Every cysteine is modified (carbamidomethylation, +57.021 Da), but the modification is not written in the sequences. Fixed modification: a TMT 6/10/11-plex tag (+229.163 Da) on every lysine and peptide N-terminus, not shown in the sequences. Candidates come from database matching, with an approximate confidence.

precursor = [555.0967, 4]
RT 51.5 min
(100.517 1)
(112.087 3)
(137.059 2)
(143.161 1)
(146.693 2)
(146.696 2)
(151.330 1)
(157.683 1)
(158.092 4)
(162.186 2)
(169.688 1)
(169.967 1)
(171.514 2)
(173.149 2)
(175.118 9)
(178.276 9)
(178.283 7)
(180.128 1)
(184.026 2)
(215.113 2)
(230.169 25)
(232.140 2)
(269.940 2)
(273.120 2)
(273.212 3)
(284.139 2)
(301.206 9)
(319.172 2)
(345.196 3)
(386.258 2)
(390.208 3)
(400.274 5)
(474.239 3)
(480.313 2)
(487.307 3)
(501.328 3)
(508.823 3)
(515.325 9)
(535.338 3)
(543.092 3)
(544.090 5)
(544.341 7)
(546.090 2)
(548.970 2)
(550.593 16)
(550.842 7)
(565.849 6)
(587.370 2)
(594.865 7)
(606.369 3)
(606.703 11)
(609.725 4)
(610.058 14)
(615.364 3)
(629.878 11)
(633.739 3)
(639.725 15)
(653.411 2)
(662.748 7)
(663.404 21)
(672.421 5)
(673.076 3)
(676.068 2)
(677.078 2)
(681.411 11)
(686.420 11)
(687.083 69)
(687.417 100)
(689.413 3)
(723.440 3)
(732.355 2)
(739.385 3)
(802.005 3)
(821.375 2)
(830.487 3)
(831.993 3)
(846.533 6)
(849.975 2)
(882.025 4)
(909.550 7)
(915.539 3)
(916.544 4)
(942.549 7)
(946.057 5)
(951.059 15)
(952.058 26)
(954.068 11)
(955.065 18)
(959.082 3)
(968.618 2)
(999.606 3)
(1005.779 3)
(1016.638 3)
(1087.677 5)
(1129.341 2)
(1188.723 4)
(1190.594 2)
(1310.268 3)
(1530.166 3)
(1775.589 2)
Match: AVSQGKTAGLVKASGR, 99%
Mods: only the fixed ones
Molecular formula: C88[13C]12H176N25[15N]3O27
Precursor mass error: +0.2 ppm
Share of listed intensity explained: 37%
Backbone bonds with an ion: 13 of 15
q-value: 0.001
Labelled peaks: cleaved tag 230.169; p-18(4+) 550.593; y15(3+) 639.725; b12(3+) 610.058; y14(3+) 606.703; b10(2+) 686.420; b9(2+) 629.878; y1 175.118; b6(2+) 515.325; b1 301.206; y9(2+) 544.341; y10(2+) 594.865; y14(2+) 909.550; p-17(4+) 550.842; b14(3+) 662.748; b7(2+) 565.849; y6 846.533; b2 400.274; y9 1087.677; y1-17 158.092; y10 1188.723; y15(2+) 959.082; y8 1016.638; a1 273.212; b4 615.364; y12(2+) 802.005; y8(2+) 508.823; b3 487.307; Imm-R-17 112.087; y4 390.208; y8-17 999.606; b13(3+) 633.739; y9-18(2+) 535.338; y3 319.172; a4 587.370; y7(2+) 480.313; internal SQG 273.120; y2 232.140; y2-17 215.113

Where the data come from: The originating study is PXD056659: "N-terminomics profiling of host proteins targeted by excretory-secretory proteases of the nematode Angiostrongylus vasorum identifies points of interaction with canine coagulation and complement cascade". The study's record names Canis lupus familiaris and Angiostrongylus vasorum. Proteins were digested with trypsin. Instrument = Orbitrap Fusion Lumos; fragmentation = HCD.